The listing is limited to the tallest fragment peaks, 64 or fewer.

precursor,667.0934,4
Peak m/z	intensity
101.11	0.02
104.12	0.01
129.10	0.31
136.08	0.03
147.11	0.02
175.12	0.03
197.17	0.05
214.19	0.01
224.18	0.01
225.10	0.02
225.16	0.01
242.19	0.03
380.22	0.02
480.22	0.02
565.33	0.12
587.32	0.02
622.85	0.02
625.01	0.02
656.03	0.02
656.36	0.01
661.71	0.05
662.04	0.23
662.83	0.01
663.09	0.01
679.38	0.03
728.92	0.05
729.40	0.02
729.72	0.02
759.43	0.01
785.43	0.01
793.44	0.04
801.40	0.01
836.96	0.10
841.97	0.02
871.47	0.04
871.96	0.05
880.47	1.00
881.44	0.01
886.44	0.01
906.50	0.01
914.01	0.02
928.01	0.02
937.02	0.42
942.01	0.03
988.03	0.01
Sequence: NHLN[Deamidated]PNYELEKLREIPDEDVVK
Probability: 50%
Lower-ranked matches: N[Deamidated]HLNPNYELEKLREIPDEDVVK, 35%
Localization is not certain.
Protein: Methyl-coenzyme M reductase subunit gamma (mcrG, Q6LWZ6)
Species: Methanococcus maripaludis
Observed mass: 2664.344 Da
Ion assignments (top candidate):
147.11,y1 +K
801.40,y7
785.43,y13^2
841.97,y14^2 +L
906.50,y15^2 +E
988.03,y16^2 +Y
480.22,b4
129.10,y1-H2O
662.83,precursor-NH3^4
101.11,immonium K
136.08,immonium Y

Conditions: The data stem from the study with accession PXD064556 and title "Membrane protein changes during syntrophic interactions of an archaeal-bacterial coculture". The study's record names Nitratidesulfovibrio vulgaris str. Hildenborough and Methanococcus maripaludis S2. Sample details: treatment: monoculture; material: whole cells; medium: CCMA medium, anaerobic, 37 °C; time: stationary phase. Digestion enzyme: trypsin. Instrument: Orbitrap Exploris 480 (fragmentation by HCD).